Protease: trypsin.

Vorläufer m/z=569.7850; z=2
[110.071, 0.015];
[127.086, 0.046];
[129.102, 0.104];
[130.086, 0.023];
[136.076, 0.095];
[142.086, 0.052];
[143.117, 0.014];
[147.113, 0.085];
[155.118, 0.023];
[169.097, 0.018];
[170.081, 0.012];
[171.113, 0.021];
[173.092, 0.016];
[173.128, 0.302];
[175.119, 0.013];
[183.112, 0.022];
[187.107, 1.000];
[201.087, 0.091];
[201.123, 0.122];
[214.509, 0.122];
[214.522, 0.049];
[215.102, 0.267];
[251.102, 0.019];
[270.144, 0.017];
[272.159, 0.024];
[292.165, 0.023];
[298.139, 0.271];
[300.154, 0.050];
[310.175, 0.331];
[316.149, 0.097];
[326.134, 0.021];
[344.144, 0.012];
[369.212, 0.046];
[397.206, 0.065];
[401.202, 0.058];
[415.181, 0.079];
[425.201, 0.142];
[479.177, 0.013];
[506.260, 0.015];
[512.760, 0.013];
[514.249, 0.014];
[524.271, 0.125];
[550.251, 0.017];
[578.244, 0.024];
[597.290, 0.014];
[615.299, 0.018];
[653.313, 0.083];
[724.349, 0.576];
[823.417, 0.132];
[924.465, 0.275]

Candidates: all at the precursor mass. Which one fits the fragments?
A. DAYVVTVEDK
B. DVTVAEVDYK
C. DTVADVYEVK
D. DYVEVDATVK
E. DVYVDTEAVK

The peptide is DVTVAEVDYK (B).

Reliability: 99%
Peak labels: 129.102 [y1-H2O], 130.086 [y1-NH3], 136.076 [imm(Y)], 143.117 [int VA-CO], 147.113 [y1], 171.113 [int VA], 173.092 [int AE-CO], 173.128 [int VT-CO], 183.112 [int VT-H2O], 187.107 [a2], 201.087 [int AE], 201.123 [int VT], 215.102 [b2], 272.159 [int TVA], 292.165 [y2-H2O], 298.139 [b3-H2O], 300.154 [int VAE], 310.175 [y2], 316.149 [b3], 326.134 [int EVD-H2O], 344.144 [int EVD], 397.206 [b4-H2O], 401.202 [int TVAE], 415.181 [int AEVD], 425.201 [y3], 506.260 [y4-H2O], 524.271 [y4], 597.290 [b6-H2O], 615.299 [b6], 653.313 [y5], 724.349 [y6], 823.417 [y7], 924.465 [y8]